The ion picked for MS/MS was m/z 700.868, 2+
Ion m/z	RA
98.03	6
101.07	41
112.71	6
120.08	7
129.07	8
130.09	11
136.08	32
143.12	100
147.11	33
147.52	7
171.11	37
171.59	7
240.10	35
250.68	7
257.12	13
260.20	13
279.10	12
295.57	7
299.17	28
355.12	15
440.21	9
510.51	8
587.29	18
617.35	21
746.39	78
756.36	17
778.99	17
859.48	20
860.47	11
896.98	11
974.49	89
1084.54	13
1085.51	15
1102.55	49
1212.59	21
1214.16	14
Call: AVQQDIEDEIIK, 0.99
Mods: none
Formula: C60H101N15O23
Monoisotopic mass: 1399.7195 Da
Intensity explained: 68%
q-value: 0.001
From protein: Uncharacterized protein (GSPATT00017596001, A0DJN5)
Residues: 501-512
Order taken from the database: A1-V2, D8-I10
Peak labels: y1 147.11, y2 260.20, y5 617.35, y6 746.39, y7 859.48, y8 974.49, y9 1102.55, b2 171.11, b3 299.17, y1-NH3 130.09, y9-H2O 1084.54, y10-H2O 1212.59, a2 143.12, int(QQ) 257.12, imm(Q) 101.07

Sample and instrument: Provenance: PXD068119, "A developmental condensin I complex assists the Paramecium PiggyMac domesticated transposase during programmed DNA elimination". The sample was taken from Paramecium tetraurelia. The study asks how the Paramecium PiggyMac (Pgm) domesticated transposase and its PgmL partners are targeted during programmed DNA elimination. Proximity labelling proteomes of Pgm and PgmL4a revealed condensin I subunits, and immunoprecipitations of a developmental condensin tested its physical links to the cleavage machinery. Proximity-labelled proteins separated in gel; plugs destained, reduced (DTT), alkylated (IAA), trypsin digested, ZipTip desalted; nano-LC C18 98-min gradient on Q Exactive Plus, positive mode, Top20 HCD DDA. Enzyme used for proteolysis: trypsin.